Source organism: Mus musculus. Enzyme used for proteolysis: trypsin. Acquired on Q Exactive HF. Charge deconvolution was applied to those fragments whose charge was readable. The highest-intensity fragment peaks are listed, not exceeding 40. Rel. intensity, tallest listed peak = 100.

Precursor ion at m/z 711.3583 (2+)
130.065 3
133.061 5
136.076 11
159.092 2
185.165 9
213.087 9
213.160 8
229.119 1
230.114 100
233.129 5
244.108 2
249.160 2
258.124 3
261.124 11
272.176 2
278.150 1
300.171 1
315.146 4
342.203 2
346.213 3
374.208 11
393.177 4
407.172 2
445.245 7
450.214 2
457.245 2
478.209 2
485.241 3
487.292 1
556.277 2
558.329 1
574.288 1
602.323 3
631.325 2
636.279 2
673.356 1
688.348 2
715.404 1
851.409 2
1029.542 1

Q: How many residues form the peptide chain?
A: Its length is 12 residues.

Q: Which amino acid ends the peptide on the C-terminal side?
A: N (asparagine).

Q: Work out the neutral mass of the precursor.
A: Subtract 1.00728 from the m/z and multiply the result by 2: 1420.702 Da.

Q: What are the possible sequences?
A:
* IVEPYIAWGYPN 0.99

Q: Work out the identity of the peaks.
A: y1 = 133.06, Y immonium = 136.08, W immonium = 159.09, a2 = 185.17, y2-NH3 = 213.09, b2 = 213.16, int. VE = 229.12, y2 = 230.11, int. PY-CO = 233.13, int. WG = 244.11, int. AW = 258.12, int. PY = 261.12, int. AWG = 315.15, b3 = 342.20, int. PYI = 374.21, y3 = 393.18, int. WGY = 407.17, int. PYIA = 445.25, int. AWGY = 478.21, b5 = 602.32, int. PYIAW = 631.33, y5 = 636.28, int. PYIAWG = 688.35, b6 = 715.40, b9 = 1029.54

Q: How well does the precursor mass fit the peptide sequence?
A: Calculated m/z: 711.3586; error: -0.5 ppm.

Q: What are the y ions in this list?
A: y1, y2, y3 and y5.

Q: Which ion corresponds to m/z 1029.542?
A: The peak at m/z 1029.542 comes from b9, that is, the first 9 residues (IVEPYIAWG), charge 1+.

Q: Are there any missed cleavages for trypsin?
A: It has none.